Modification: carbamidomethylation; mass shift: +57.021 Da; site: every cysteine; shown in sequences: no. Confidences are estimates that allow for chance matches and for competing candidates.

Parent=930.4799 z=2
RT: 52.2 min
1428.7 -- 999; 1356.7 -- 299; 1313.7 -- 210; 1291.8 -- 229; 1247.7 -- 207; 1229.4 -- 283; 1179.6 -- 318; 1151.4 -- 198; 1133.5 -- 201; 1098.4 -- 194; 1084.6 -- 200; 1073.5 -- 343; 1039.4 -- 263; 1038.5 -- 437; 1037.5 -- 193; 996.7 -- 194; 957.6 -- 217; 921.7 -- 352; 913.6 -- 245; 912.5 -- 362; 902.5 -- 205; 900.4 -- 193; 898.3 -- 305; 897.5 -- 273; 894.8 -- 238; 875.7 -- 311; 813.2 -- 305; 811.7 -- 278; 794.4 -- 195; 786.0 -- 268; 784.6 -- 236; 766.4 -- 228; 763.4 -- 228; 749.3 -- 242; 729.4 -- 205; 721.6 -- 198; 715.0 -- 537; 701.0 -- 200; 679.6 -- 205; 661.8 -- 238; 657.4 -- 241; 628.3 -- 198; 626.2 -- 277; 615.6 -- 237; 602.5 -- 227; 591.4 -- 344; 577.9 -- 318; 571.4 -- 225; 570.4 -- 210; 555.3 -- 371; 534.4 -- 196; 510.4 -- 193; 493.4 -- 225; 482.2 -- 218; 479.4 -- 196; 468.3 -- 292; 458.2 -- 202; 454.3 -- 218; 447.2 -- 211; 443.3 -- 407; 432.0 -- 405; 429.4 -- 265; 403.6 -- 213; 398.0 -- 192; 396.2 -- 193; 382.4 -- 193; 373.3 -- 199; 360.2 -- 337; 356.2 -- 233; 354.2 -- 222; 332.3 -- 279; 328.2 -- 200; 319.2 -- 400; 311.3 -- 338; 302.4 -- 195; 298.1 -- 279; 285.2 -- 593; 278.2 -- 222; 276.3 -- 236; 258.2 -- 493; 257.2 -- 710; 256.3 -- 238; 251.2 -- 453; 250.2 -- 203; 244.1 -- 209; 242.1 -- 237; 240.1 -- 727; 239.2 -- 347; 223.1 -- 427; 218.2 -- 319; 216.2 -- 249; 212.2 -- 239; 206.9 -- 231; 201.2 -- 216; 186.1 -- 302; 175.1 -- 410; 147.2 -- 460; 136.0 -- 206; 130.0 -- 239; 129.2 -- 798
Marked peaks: nothing assigned
Leading candidate: unknown

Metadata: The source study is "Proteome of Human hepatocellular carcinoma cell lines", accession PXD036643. Organism of origin: Homo sapiens. Enzyme used for proteolysis: trypsin. MS instrument: Q Exactive HF | fragmentation: HCD. The fragment scans are low resolution (about ±0.5 m/z).